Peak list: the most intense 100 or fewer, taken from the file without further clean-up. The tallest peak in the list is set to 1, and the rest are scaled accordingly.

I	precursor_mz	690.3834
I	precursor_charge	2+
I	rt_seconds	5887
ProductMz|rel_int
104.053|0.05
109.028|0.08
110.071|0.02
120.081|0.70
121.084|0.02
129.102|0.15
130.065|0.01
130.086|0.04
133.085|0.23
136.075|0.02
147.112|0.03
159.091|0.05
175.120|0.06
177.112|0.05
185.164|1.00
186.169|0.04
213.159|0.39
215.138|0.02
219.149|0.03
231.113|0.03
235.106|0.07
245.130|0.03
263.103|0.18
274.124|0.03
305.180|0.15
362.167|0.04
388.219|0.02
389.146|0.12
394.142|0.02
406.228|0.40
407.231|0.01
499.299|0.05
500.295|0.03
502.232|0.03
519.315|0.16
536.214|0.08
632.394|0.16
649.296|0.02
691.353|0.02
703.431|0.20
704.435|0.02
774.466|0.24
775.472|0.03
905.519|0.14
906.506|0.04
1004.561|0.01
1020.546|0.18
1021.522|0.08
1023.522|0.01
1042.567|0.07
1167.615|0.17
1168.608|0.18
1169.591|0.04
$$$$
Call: LVFDMAALITGTK
Probability: 99%
Mods: none
Molecular formula: C63H106N14O18S
Monoisotopic mass: 1378.7530 Da
Matched intensity: 82%
Precursor neutral mass: 1378.752 Da
Order not fixed by the main ion series: L1-V2, G11-T12
Interpreted peaks: 147.112 y1; 305.180 y3; 406.228 y4; 519.315 y5; 632.394 y6; 703.431 y7; 774.466 y8; 905.519 y9; 1020.546 y10; 1167.615 y11; 213.159 b2; 129.102 y1-H2O; 130.086 y1-NH3; 388.219 y4-H2O; 185.164 a2; 215.138 internal IT; 235.106 internal FD-CO; 263.103 internal FD; 274.124 internal MAA; 362.167 internal VFD; 389.146 internal DMAA; 394.142 internal FDM; 104.053 immonium M; 120.081 immonium F; 121.084 immonium F 13C; 186.169 a2 13C; 407.231 y4 13C; 704.435 y7 13C; 775.472 y8 13C; 1168.608 y11 13C

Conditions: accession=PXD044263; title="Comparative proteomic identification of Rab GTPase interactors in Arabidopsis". The sample material stems from Arabidopsis thaliana. Conditions of this sample: strain: Col-0; material: roots; treatment: naphthyl acetic acid; dose: 5 µM; time: 3 days after treatment (17 days growth); medium: 0.3x Murashige and Skoog, 1% sucrose, liquid; extract: anti-GFP co-immunoprecipitation of crosslinked microsomes. The peptides result from digestion with trypsin. The mass spectrometer used for acquisition was Q Exactive.